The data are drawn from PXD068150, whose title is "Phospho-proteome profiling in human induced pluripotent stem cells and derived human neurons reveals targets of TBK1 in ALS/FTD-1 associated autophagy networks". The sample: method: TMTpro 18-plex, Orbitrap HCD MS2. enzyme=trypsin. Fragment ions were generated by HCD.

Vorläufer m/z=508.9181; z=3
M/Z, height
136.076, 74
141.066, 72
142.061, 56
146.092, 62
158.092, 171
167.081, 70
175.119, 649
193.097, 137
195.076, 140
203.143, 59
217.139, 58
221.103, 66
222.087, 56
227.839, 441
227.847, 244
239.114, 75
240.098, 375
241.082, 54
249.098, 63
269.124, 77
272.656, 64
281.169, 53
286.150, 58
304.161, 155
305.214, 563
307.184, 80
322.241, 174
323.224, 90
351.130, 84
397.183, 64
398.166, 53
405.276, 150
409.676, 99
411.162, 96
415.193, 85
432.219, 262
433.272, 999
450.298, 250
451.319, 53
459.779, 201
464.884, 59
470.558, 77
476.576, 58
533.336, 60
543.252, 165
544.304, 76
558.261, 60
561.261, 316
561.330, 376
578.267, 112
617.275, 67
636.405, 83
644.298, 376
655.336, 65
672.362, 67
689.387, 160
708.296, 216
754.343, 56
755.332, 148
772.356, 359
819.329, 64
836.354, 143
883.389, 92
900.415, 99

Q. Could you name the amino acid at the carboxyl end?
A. Arginine (R).

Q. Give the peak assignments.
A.
| m/z | ion |
|---|---|
| 433.27 | b1 |
| 175.12 | y1 |
| 305.21 | tag ion |
| 561.33 | b2 |
| 644.30 | y5-CH4SO |
| 772.36 | y6-CH4SO |
| 561.26 | y4 |
| 432.22 | y3 |
| 708.30 | y5 |
| 158.09 | y1-NH3 |
| 543.25 | y4-H2O |
| 689.39 | b3 |
| 304.16 | y2 |
| 405.28 | a1 |
| 836.35 | y6 |
| 409.68 | y6-H2O++ |
| 900.42 | y7-CH4SO |
| 415.19 | y3-NH3 |
| 544.30 | b2-NH3 |
| 672.36 | b3-NH3 |
| 819.33 | y6-NH3 |
| 533.34 | a2 |
| 286.15 | y2-H2O |

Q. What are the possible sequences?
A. {"[TMTpro]-QQQQM[Oxidation]EQER": "99%"}

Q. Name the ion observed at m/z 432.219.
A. You are looking at y3 at m/z 432.219, which corresponds to the last 3 residues (QER), charge 1+.

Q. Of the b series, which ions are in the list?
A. b1, b2 and b3.